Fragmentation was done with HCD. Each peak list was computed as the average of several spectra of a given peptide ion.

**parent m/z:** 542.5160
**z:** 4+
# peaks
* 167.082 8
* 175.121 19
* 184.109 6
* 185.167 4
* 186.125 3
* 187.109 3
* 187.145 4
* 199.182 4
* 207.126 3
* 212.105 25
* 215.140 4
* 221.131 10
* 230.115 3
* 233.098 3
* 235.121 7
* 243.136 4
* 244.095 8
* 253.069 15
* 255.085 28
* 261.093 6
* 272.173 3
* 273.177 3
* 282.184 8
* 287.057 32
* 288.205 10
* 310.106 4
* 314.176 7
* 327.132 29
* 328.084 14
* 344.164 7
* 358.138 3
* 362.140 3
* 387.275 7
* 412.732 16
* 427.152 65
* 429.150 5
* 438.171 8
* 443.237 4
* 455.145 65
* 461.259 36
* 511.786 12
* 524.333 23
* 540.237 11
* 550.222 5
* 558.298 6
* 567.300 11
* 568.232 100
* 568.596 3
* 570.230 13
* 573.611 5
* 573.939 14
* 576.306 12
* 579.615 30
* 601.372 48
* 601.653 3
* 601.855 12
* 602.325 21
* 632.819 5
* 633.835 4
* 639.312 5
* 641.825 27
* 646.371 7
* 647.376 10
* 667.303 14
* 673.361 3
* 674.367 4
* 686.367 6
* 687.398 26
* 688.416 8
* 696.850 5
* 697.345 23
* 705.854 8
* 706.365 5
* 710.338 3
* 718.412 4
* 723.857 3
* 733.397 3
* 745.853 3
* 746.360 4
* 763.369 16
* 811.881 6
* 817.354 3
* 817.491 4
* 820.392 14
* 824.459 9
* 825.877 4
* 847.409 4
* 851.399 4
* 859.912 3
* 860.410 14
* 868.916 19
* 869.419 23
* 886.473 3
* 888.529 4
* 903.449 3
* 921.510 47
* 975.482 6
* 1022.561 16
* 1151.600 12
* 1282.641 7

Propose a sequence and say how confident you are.
- CVIVP[Oxidation]NDQMETPHYHVLR (0.98)

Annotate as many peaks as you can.
y1 175.121
y2 288.205
y3 387.275
y4 524.333
y5 687.398
y6 824.459
y6²⁺ 412.732
y7 921.510
y7²⁺ 461.259
y8 1022.561
y8²⁺ 511.786
y9 1151.600
y9²⁺ 576.306
y10 1282.641
y10²⁺ 641.825
y11²⁺ 705.854
y12²⁺ 763.369
y13²⁺ 820.392
y9-H2O²⁺ 567.300
y10-H2O²⁺ 632.819
y11-H2O²⁺ 696.850
y11-NH3²⁺ 697.345
y13-NH3²⁺ 811.881
int NDQ 358.138
int MET 362.140
y11²⁺ isotope 706.365